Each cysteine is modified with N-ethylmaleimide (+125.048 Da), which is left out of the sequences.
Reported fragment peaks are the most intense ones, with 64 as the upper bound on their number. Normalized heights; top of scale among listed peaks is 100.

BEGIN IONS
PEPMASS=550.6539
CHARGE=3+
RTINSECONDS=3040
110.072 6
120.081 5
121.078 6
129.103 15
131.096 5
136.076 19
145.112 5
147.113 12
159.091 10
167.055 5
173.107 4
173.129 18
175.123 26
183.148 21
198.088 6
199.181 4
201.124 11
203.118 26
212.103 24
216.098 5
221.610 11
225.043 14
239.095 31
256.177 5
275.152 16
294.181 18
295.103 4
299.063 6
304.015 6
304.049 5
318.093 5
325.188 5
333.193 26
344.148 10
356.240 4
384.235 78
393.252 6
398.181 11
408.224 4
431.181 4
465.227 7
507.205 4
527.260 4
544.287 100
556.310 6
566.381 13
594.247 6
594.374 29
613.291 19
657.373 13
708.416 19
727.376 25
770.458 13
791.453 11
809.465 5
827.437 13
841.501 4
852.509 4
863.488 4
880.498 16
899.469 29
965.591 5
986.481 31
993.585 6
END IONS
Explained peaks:
147.113  y1 +K
333.193  y2 +W
544.287  y4 +PN
657.373  y5 +I
770.458  y6 +L
841.501  y7 +A
256.177  b2 +RV
384.235  b3 +Q
594.374  b5 +PI
708.416  b6 +N
809.465  b7 +T
880.498  b8 +A
993.585  b9 +L
129.103  y1-H2O
527.260  y4-NH3
120.081  b2-NH3 2+
791.453  b7-H2O
356.240  a3
566.381  a5
852.509  a8
965.591  a9
198.088  int(NT-H2O)
212.103  int(PN)
216.098  int(NT)
325.188  int(VQP)
398.181  int(PNW)
159.091  imm W
Top hit: RVQPINTALIPNWK
Confidence in the match: 99%
PTMs: none
Chemical formula: C76H124N22O19
Monoisotopic mass: 1648.9413 Da
Precursor mass error: -0.9 ppm
Bond coverage: 10 of 13
Neutral mass: 1648.940 Da

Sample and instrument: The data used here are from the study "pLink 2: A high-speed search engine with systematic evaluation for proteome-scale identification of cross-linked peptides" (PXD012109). organism=Escherichia coli. Sample conditions: material: periplasmic proteins; medium: M9 medium; mixed: unlabeled and 15N-labeled cells; fraction: 7. The protease used was trypsin. These are HCD spectra acquired on Q Exactive.